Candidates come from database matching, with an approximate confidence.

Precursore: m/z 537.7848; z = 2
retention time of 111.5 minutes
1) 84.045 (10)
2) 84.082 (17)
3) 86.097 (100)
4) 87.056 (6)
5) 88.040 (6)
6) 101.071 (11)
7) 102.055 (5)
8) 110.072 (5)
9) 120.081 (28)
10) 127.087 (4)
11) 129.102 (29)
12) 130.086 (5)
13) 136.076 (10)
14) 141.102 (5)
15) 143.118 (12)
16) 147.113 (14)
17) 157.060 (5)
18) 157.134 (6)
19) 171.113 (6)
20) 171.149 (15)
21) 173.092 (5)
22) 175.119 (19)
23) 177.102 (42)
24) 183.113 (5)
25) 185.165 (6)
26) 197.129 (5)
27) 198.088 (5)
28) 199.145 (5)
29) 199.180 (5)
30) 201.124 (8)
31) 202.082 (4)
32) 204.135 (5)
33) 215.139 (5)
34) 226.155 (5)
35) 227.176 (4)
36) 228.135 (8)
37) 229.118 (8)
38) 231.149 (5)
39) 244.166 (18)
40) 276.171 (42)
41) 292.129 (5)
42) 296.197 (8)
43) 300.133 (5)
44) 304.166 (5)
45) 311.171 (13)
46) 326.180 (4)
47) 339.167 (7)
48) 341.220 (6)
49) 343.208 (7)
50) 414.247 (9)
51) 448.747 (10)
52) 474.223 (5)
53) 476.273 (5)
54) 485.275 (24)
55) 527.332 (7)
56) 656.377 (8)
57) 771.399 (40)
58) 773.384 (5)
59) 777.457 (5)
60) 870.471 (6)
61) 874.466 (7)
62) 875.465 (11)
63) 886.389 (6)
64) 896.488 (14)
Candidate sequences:
#1 [Carbamidomethyl]-FVDEIAPAR, 80%
#2 none of these, 20%
What each peak is:
m/z 175.119: y1
m/z 343.208: y3
m/z 414.247: y4
m/z 527.332: y5
m/z 656.377: y6
m/z 771.399: y7
m/z 870.471: y8
m/z 304.166: b2
m/z 326.180: y3-NH3
m/z 177.102: a1
m/z 276.171: a2
m/z 84.045: imm(E-H2O)
m/z 86.097: imm(L/I)
m/z 88.040: imm(D)
m/z 102.055: imm(E)
m/z 120.081: imm(F)

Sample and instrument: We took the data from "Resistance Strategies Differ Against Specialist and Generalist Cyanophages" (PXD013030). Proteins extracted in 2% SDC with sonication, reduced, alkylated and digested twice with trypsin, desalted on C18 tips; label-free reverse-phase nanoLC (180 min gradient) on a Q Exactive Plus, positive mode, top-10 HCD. Recorded for this sample: organism: Synechococcus; treatment: cyanophage infection. Proteins were cut into peptides with trypsin. Ion dissociation was performed by HCD.